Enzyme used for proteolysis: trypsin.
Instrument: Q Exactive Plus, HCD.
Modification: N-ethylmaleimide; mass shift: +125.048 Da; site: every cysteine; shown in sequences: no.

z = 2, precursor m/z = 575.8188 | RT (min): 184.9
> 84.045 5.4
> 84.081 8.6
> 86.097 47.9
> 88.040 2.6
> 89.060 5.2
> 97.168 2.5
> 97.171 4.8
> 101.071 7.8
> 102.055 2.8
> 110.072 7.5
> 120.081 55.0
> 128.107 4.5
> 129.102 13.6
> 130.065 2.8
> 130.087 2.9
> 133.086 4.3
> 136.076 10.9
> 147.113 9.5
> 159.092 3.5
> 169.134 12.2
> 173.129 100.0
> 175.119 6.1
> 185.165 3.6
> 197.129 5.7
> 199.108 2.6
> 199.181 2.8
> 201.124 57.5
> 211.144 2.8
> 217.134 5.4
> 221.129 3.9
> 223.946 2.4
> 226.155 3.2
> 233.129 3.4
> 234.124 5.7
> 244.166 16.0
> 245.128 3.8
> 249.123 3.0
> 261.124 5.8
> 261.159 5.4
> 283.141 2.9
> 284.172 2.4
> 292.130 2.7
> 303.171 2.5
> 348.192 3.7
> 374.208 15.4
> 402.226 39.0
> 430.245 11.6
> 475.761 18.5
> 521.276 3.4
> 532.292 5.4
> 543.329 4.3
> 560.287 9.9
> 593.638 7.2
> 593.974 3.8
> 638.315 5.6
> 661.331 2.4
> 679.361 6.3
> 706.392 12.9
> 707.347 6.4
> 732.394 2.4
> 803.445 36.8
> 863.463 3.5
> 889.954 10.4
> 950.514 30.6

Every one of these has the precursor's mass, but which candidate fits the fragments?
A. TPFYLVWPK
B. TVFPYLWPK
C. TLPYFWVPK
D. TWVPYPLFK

B fits best. Counting the matched b and y ions gives 4 for A, 11 for B, 2 for C and 1 for D.

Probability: 0.99
Annotation:
y1: 147.113
y2: 244.166
y3: 430.245
y4: 543.329
y5: 706.392
y6: 803.445
y6^2+: 402.226
y7: 950.514
y7^2+: 475.761
b2: 201.124
b3: 348.192
y1-H2O: 129.102
y1-NH3: 130.087
y2-H2O: 226.155
a2: 173.129
int. FP-CO: 217.134
int. PY-CO: 233.129
int. FP: 245.128
int. PY: 261.124
int. PYL: 374.208
int. FPYL: 521.276
int. PYLW: 560.287
imm K-NH3: 84.081
imm L/I: 86.097
imm F: 120.081
imm Y: 136.076
imm W: 159.092